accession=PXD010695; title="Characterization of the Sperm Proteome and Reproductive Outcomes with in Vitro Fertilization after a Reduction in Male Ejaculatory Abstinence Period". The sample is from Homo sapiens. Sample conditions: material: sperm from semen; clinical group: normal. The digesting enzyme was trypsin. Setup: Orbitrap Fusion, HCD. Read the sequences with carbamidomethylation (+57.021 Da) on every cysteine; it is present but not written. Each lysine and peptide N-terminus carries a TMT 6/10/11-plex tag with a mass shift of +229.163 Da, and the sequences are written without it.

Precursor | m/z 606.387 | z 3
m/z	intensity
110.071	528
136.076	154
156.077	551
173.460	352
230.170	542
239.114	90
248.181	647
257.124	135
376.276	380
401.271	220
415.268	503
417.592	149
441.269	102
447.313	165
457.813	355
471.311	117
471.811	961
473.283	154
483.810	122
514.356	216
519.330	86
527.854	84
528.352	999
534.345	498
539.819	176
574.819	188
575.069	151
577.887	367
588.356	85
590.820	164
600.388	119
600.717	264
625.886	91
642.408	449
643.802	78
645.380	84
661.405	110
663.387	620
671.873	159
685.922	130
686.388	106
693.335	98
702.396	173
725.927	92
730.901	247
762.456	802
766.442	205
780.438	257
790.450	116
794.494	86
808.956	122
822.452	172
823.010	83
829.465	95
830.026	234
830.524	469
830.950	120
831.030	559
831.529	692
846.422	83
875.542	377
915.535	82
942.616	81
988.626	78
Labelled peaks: 376.276: y1 +K | 447.313: y2 +A | 534.345: y3 +S | 663.387: y4 +E | 762.456: y5 +V | 875.542: y6 +I | 988.626: y7 +L | 415.268: b3^2 +KNQ | 942.616: b4 +L | 471.811: b4^2 | 528.352: b5^2 +I | 577.887: b6^2 +V | 642.408: b7^2 +E | 685.922: b8^2 +S | 645.380: y4-18 | 600.388: parent-18^3 | 600.717: parent-17^3 | 230.170: cleaved tag
Possible peptides:
* KNQLIVESAK (high, 99%)
Modifications: only the fixed ones
Formula: C73[13C]12H148N17[15N]3O22
Monoisotopic mass: 1816.1391 Da
Share of listed intensity explained: 44%
Bonds covered: 7 of 9
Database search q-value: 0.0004
Organism: Homo sapiens